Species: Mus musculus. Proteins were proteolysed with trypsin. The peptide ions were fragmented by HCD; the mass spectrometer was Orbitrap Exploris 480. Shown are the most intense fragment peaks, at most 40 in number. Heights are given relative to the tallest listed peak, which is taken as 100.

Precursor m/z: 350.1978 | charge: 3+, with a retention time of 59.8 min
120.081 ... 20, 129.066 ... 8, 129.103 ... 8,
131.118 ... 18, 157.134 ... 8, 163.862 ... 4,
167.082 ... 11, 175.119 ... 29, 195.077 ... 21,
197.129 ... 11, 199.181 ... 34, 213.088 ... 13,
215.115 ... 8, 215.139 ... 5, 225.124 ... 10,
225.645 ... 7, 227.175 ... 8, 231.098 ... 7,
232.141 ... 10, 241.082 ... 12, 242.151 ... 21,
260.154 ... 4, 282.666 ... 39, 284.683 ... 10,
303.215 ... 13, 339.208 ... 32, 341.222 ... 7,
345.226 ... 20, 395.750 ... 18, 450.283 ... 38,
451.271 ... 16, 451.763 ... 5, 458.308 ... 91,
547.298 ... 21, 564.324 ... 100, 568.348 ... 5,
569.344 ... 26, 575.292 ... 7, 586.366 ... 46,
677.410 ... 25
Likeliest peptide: EELINFKR - 99%
Modifications: none
Precursor error: +0.3 ppm
Matched intensity: 53%
Backbone bonds with an ion: 6 of 7
Organism: Mus musculus
Neutral mass: 1047.572 Da
Residues the ladder does not order: none
Ions assigned: {"175.119": "y1", "303.215": "y2", "450.283": "y3", "225.645": "y3++", "564.324": "y4", "282.666": "y4++", "677.410": "y5", "339.208": "y5++", "395.750": "y6++", "547.298": "y4-NH3", "451.271": "y7-H2O++", "451.763": "y7-NH3++", "241.082": "b2-H2O", "231.098": "a2", "199.181": "internal LI-CO", "227.175": "internal LI", "120.081": "immonium F"}